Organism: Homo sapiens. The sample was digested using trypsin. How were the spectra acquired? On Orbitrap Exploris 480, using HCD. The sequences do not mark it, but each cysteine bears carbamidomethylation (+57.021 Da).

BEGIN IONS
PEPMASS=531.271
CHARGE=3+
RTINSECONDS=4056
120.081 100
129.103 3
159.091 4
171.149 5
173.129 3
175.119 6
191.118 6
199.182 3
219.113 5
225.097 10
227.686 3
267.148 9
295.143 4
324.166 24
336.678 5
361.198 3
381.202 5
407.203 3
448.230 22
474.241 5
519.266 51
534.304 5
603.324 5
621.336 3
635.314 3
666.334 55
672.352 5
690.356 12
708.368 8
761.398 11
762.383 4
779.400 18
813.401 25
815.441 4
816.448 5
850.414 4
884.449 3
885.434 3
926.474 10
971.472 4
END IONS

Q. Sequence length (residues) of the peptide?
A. 14 residues in total.

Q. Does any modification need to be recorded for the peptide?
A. None to report.

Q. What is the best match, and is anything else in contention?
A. SHVPLSSAFFASWR
Reliability: 0.99
Not ruled out: n/a

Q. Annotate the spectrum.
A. immonium F at 120.081, y5 at 666.334, y4 at 519.266, y6 at 813.401, b3 at 324.166, y3 at 448.230, b8 at 779.400, b7-H2O at 690.356, b8-H2O at 761.398, b2 at 225.097, b9 at 926.474, internal FF-CO at 267.148, b7 at 708.368, internal AF-CO at 191.118, y1 at 175.119, b8-H2O^2+ at 381.202, b6-H2O at 603.324, b5 at 534.304, internal AF at 219.113, internal FF at 295.143, immonium W at 159.091, y8 at 971.472, y7 at 884.449, y6^2+ at 407.203, y2 at 361.198, b6 at 621.336

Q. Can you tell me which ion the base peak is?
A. Assignment for m/z 120.081: immonium F, i.e. the immonium ion of phenylalanine.

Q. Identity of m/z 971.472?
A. Peak at m/z 971.472, assigned y8: the last 8 residues (SAFFASWR), charge 1+.

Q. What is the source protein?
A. Eosinophil peroxidase (EPX, P11678), residues 495 to 508.

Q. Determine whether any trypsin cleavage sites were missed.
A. There are none.